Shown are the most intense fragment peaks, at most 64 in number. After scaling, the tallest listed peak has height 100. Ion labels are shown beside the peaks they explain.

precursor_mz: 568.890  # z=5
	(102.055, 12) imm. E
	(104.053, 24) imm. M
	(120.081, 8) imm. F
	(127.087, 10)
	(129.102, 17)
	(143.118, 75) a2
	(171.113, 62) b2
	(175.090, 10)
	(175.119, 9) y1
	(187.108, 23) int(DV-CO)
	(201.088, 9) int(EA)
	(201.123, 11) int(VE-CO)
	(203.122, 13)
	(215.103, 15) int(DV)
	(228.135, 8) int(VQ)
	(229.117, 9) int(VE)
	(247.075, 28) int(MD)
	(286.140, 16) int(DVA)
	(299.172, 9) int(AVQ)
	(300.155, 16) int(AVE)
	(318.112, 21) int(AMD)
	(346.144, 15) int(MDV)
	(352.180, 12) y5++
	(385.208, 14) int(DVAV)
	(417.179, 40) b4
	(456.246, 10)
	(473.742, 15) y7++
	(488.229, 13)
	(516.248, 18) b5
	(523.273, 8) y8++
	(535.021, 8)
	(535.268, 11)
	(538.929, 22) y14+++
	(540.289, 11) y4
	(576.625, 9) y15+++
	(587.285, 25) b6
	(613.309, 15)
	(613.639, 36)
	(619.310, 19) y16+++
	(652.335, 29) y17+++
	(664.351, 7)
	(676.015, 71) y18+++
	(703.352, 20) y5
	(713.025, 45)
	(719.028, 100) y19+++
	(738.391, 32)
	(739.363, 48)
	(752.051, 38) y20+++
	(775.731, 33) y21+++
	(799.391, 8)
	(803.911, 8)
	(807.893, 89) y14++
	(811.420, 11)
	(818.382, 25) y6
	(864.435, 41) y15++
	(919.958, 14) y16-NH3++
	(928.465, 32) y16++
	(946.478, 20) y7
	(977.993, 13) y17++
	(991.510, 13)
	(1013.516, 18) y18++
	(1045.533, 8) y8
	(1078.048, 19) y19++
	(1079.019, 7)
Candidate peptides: {"VAMDVAVEAVQIHGGNGFVKDYHVER": "99%"}
Elemental formula: C125H194N36O38S
Calculated mass: 2839.4075 Da
Share of listed intensity explained: 78%
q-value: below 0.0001
Precursor neutral mass: 2839.414 Da
Order taken from the database: V1-A2, M3-D4, H13-F18, H23-E25

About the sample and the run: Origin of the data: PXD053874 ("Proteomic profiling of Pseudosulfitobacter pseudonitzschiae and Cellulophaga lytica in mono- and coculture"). Species listed for the study: Cellulophaga lytica and Pseudosulfitobacter pseudonitzschiae. Sample details: material: cells from agar colonies; medium: RMAR agar (1.2% agar). Cleaved with trypsin. How were the spectra acquired? On Orbitrap Exploris 480, using HCD.